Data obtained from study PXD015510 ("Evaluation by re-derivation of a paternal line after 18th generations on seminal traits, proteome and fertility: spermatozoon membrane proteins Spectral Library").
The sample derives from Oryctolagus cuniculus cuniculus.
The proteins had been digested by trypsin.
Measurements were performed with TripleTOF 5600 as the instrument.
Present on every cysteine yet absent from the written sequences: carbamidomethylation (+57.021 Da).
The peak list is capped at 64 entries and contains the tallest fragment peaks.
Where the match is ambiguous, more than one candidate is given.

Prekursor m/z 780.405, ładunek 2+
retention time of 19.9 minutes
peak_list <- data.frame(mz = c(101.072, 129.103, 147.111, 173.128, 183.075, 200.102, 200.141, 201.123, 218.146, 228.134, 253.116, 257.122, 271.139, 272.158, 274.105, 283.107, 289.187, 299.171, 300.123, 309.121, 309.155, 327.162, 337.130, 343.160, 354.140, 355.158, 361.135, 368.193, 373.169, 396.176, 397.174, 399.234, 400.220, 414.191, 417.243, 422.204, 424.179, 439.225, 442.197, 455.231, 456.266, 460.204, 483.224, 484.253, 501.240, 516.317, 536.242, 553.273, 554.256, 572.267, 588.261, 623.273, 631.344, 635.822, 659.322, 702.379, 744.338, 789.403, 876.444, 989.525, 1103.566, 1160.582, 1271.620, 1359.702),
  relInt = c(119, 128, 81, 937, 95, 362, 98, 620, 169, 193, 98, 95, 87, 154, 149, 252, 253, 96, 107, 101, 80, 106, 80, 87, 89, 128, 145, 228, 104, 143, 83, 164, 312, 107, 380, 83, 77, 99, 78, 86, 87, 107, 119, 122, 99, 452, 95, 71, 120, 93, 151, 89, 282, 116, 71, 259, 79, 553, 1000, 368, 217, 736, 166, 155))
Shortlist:
1. TVAQGNLSSADVQAAK 99%
PTMs: none
Measured neutral mass: 1558.795 Da
Fragment assignments: y1 at 147.111, y2 at 218.146, y3 at 289.187, y4 at 417.243, y5 at 516.317, y6 at 631.344, y7 at 702.379, y8 at 789.403, y9 at 876.444, y10 at 989.525, y11 at 1103.566, y12 at 1160.582, y14 at 1359.702, b2 at 201.123, b3 at 272.158, b4 at 400.220, b13 at 1271.620, y1-H2O at 129.103, y2-H2O at 200.141, y4-H2O at 399.234, y13-H2O++ at 635.822, b5-H2O at 439.225, b6-H2O at 553.273, b6-NH3 at 554.256, a2 at 173.128, AQ internal at 200.102, NL internal at 228.134, AQG internal at 257.122, QAA internal at 271.139, SAD internal at 274.105, VAQ internal at 299.171, DVQ internal at 343.160, SSAD internal at 361.135, SADV internal at 373.169, Imm-Q at 101.072